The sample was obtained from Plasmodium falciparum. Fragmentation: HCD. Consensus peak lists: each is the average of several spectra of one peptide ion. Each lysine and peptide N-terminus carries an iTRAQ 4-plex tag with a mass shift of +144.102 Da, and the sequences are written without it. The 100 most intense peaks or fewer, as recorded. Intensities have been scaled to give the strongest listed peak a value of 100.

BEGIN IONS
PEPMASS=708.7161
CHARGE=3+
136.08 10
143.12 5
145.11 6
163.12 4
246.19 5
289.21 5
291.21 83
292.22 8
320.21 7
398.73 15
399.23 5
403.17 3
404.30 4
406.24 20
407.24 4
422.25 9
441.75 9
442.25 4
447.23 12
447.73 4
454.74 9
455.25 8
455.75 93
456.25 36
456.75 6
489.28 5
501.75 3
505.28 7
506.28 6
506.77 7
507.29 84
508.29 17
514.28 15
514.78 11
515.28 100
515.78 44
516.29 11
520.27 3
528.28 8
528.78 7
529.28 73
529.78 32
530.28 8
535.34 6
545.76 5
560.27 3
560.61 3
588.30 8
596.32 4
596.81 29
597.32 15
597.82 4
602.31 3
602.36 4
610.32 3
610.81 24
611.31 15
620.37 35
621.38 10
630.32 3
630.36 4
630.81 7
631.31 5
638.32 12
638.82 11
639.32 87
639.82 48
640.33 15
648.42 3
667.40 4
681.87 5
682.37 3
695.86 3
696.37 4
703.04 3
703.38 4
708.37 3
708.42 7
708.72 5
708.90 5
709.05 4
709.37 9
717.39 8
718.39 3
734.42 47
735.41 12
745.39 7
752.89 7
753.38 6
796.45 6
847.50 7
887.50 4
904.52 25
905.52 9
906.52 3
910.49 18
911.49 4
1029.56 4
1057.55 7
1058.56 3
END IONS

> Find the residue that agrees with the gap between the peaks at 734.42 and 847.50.
Observed difference: 113.08. Matching residue: leucine or isoleucine (L/I). Residue mass: 113.08.

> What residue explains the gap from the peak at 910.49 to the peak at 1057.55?
That is a gap of 147.06, so it matches phenylalanine (F) (residue mass 147.07).

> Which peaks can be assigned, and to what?
455.75 = b5²⁺, 639.32 = b8²⁺, 507.29 = y3, 291.21 = y1, 529.28 = b6²⁺, 639.82 = b8²⁺ isotope, 734.42 = y5, 456.25 = b5²⁺ isotope, 620.37 = y4, 529.78 = b6²⁺ isotope, 904.52 = y7, 610.81 = b7²⁺, 406.24 = y2, 910.49 = b5, 508.29 = y3 isotope, 640.33 = b8²⁺ 2nd isotope, 611.31 = b7²⁺ isotope, 398.73 = b4²⁺, 447.23 = b5-NH3²⁺, 735.41 = y5 isotope, 136.08 = Y immonium, 621.38 = y4 isotope, 905.52 = y7 isotope, 530.28 = b6²⁺ 2nd isotope, 717.39 = y5-NH3, 292.22 = y1 isotope, 630.81 = b8-NH3²⁺, 847.50 = y6, 1057.55 = b6, 752.89 = b10²⁺, 753.38 = b10²⁺ isotope, 145.11 = whole tag, 796.45 = b4, 456.75 = b5²⁺ 2nd isotope, 708.72 = prec³⁺, 489.28 = y3-H2O, 631.31 = b8-NH3²⁺ isotope, 399.23 = b4²⁺ isotope, 911.49 = b5 isotope, 447.73 = b5-NH3²⁺ isotope, 887.50 = y7-NH3, 602.36 = y4-H2O, 703.38 = prec-NH3³⁺ isotope, 407.24 = y2 isotope, 1029.56 = a6, 696.37 = b9²⁺ isotope, 709.05 = prec³⁺ isotope, 667.40 = b3, 718.39 = y5-NH3 isotope, 906.52 = y7 2nd isotope, 520.27 = b6-H2O²⁺, 630.32 = b8-H2O²⁺, 703.04 = prec-NH3³⁺, 1058.56 = b6 isotope, 695.86 = b9²⁺

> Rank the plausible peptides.
SKYENFYGINITDK, probability 99%

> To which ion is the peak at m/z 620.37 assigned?
The peak at m/z 620.37 is assigned to y4, which represents the last 4 residues (ITDK), charge 1+.